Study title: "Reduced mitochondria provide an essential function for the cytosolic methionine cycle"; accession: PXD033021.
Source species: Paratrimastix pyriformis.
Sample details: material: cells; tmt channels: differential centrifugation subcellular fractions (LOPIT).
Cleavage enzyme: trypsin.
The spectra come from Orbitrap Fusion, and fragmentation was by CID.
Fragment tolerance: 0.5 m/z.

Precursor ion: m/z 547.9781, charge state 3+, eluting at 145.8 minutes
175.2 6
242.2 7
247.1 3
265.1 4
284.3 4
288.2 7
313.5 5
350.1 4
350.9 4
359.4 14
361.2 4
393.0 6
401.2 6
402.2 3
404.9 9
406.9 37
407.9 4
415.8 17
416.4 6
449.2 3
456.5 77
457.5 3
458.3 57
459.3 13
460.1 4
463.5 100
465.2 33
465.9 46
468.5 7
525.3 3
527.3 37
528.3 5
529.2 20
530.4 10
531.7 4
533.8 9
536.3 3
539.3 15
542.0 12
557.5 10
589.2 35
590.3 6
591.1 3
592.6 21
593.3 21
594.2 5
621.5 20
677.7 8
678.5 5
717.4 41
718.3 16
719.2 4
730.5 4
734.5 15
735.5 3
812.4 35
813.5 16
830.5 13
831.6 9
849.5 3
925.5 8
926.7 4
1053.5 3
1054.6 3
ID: (tmt)-MPAPWLQMGLLR (0.99)
Modified residues: a TMT 6/10/11-plex tag on the N-terminus | Chemical formula: C73[13C]4H125N18[15N]O16S2 | Monoisotopic mass: 1640.9098 Da | Share of listed intensity explained: 62% | Bonds covered: 8 of 11 | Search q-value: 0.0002 | From protein: AP-4 complex subunit epsilon (PAPYR_6593, A0ABQ8ULY5) | Position in protein: 359-370 | Neutral mass: 1640.912 Da | Residues whose order the peaks leave open: P2-A3, P4-W5, M8-G9
What each peak is:
y1 175.2
y2 288.2
y6 2+ 359.4
b1 361.2
y3 401.2
b5 2+ or y7-H2O 2+ 406.9
y7 2+ 415.8
y4 or b2 458.3
b6 2+ 463.5
b7 2+ 527.3
b3 529.2
parent-H2O 3+ 542.0
y9 2+ 557.5
y5 589.2
y5 isotope 590.3
y10 2+ or b8 2+ 592.6
b9 2+ 621.5
b10 2+ 677.7
y6 717.4
y6 isotope 718.3
b11 2+ 734.5
b5 812.4
b5 isotope 813.5
y7 830.5
b6 925.5
b6 isotope 926.7
b7 1053.5